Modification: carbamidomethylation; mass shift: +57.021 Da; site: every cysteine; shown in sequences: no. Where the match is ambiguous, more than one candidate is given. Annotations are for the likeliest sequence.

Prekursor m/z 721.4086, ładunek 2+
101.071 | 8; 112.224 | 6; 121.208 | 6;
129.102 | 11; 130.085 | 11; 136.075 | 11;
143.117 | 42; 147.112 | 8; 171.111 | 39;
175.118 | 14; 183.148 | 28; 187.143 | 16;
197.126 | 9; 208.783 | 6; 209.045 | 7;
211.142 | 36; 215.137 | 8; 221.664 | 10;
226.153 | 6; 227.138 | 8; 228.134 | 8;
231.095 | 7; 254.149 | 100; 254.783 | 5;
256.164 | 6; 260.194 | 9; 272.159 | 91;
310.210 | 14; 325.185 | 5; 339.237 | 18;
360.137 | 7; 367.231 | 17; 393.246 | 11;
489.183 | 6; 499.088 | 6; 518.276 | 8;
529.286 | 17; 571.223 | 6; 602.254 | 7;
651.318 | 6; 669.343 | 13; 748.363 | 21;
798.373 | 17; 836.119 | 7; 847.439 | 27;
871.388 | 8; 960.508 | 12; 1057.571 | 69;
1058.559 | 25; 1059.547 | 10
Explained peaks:
mz,ion
147.112,y1
260.194,y2
518.276,y4
748.363,y6
847.439,y7
960.508,y8
1057.571,y9
529.286,y9^2
171.111,b2
272.159,b3
129.102,y1-H2O
130.085,y1-NH3
254.149,b3-H2O
367.231,b4-H2O
143.117,a2
183.148,LP-CO internal
187.143,LT-CO internal
197.126,LT-H2O internal
211.142,LP internal
215.137,LT internal
231.095,TE internal
310.210,PLV internal
360.137,TEE internal
669.343,PLVTEE internal
Proposed peptide: GLTLPLVTEEELK (very strong, 99%)
Molecular formula: C65H112N14O22 | Calculated monoisotopic mass: 1440.8076 Da | Precursor error: -3.4 ppm | Intensity explained: 73% | From protein: HlyC/CorC family transporter (NITMOv2_2300, A0A0K2GCM9) | Position in protein: 156-168 | Organism: Nitrospira moscoviensis

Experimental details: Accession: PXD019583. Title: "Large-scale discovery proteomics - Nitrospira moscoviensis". organism=Nitrospira moscoviensis. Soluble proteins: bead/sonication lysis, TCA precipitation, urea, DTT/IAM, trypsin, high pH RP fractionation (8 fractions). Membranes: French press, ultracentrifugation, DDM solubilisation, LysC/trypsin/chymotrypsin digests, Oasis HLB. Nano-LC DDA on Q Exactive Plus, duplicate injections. Experimental condition: run type: fraction series; strain: M-1; genome: NZ_CP011801.1; material: cells; medium: NOB mineral salts medium with nitrite; setting: membrane bioreactor, steady state; extract: soluble protein fraction, high pH reversed-phase fractionated; fraction: high pH fraction 4. The proteins had been digested by trypsin.